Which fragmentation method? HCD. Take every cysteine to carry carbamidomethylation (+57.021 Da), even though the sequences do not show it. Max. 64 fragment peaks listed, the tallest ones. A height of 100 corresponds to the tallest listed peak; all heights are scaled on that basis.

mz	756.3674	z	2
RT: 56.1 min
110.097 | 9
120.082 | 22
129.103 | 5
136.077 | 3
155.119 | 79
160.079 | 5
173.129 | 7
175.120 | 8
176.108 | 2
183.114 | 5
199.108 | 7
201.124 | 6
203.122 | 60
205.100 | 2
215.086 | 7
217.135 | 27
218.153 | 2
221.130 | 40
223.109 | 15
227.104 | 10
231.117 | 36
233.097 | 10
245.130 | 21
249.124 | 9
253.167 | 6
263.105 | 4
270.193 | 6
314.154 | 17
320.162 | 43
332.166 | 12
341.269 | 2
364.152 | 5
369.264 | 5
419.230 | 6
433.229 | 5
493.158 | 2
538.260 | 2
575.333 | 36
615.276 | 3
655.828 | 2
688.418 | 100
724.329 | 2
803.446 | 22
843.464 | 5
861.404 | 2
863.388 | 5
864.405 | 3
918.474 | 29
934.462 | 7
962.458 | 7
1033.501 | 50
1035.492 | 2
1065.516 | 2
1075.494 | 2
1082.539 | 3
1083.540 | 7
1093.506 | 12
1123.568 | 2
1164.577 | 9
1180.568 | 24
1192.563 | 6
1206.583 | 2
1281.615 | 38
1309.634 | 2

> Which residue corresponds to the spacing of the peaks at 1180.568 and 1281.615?
Delta = 101.047; match: threonine (T) (residue mass 101.048).

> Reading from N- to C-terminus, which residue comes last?
Glycine (G)

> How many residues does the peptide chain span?
Its length is 13 residues.

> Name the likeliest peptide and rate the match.
VMTFDDDIRVPFG
Chance of being right: 0.99

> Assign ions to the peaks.
223.109 (y2) | 320.162 (y3) | 419.230 (y4) | 575.333 (y5) | 688.418 (y6) | 803.446 (y7) | 918.474 (y8) | 1033.501 (y9) | 1180.568 (y10) | 1281.615 (y11) | 231.117 (b2) | 332.166 (b3) | 1093.506 (b9) | 1192.563 (b10) | 314.154 (b3-H2O) | 1075.494 (b9-H2O) | 203.122 (a2) | 1065.516 (a9) | 1164.577 (a10) | 205.100 (internal-MT-CO) | 215.086 (internal-MT-H2O) | 217.135 (internal-PF-CO) | 221.130 (internal-TF-CO) | 233.097 (internal-MT) | 245.130 (internal-PF) | 249.124 (internal-TF) | 263.105 (internal-FD) | 270.193 (internal-IR) | 364.152 (internal-TFD) | 369.264 (internal-IRV) | 493.158 (internal-FDDD) | 120.082 (imm. F)

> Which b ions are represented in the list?
b2, b3, b9 and b10.

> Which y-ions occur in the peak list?
y2, y3, y4, y5, y6, y7, y8, y9, y10 and y11.

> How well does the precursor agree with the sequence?
Error +5.0 ppm vs. calculated m/z 756.3636.